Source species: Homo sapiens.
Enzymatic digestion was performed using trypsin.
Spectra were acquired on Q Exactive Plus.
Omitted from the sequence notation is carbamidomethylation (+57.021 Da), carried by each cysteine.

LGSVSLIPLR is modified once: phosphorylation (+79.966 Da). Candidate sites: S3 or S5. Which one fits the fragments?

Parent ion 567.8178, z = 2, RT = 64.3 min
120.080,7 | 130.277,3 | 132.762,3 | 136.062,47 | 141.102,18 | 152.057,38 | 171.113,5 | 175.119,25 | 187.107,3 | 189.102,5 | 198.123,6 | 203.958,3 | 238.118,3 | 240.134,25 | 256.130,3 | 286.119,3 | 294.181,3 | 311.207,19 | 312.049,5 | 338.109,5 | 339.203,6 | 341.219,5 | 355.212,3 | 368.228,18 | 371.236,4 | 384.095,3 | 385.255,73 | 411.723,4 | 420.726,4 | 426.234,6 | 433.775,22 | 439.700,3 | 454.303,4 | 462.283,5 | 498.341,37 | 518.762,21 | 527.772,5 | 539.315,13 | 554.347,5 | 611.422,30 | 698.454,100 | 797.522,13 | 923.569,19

Ion evidence (b3 at 338.109, y6 at 698.454 and y7 at 797.522) fits S3, not S5. The modified site is S3, giving LGS[Phospho]VSLIPLR.

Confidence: 0.99
Fragment matches: {"698.454": "y6", "385.255": "y3", "498.341": "y4", "611.422": "y5", "175.119": "y1", "240.134": "b3-H3PO4", "433.775": "y8-H3PO4^2", "923.569": "y9-H3PO4", "368.228": "y3-NH3", "797.522": "y7", "539.315": "b6-H3PO4", "339.203": "b4-H3PO4", "426.234": "b5-H3PO4", "171.113": "b2", "338.109": "b3", "341.219": "y6-NH3^2", "462.283": "y9-H3PO4^2", "187.107": "VS internal"}